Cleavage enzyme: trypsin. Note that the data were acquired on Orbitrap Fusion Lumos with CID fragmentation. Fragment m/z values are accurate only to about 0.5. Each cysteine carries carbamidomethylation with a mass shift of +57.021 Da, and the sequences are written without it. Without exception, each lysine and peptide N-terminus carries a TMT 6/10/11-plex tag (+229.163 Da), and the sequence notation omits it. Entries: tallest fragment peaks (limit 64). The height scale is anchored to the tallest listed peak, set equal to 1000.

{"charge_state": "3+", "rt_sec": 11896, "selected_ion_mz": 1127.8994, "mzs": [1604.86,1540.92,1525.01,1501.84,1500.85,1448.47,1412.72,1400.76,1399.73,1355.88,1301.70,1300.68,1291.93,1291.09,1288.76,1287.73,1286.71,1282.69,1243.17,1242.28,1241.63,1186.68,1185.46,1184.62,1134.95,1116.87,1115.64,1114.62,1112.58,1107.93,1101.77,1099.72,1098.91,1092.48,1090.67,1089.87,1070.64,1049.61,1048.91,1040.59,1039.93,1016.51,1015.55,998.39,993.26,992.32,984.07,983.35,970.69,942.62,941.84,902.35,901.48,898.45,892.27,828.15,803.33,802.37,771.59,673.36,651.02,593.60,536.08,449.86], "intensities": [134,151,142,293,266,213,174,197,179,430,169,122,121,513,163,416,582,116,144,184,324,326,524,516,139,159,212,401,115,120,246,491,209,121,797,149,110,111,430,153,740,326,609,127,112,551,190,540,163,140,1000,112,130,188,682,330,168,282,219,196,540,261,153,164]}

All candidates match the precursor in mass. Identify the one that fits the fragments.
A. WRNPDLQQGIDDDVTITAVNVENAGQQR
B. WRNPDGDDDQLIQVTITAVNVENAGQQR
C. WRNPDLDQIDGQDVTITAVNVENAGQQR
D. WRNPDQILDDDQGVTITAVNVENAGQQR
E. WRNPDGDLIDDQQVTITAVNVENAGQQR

Answer: B
In terms of matched b and y ions, the counts are 21 for A, 27 for B, 21 for C, 21 for D and 25 for E.

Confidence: 99%
Marked peaks: b5^2+ 449.86; b7^2+ 536.08; y11^2+ or b8^2+ 593.60; b9^2+ 651.02; y6 673.36; b11^2+ 771.59; y7 802.37; y7 isotope 803.33; b12^2+ 828.15; b13^2+ 892.27; b5 898.45; y8 901.48; b14^2+ 941.84; b15^2+ 992.32; y9 1015.55; y9 isotope 1016.51; b16^2+ 1048.91; b7 1070.64; b17^2+ or y20^2+ 1098.91; y10 1114.62; y10 isotope 1115.64; b18^2+ 1134.95; b8 or y11 1185.46; b20^2+ 1241.63; y12 1286.71; y12 isotope 1287.73; y13 1399.73; y14 1500.85; y14 isotope 1501.84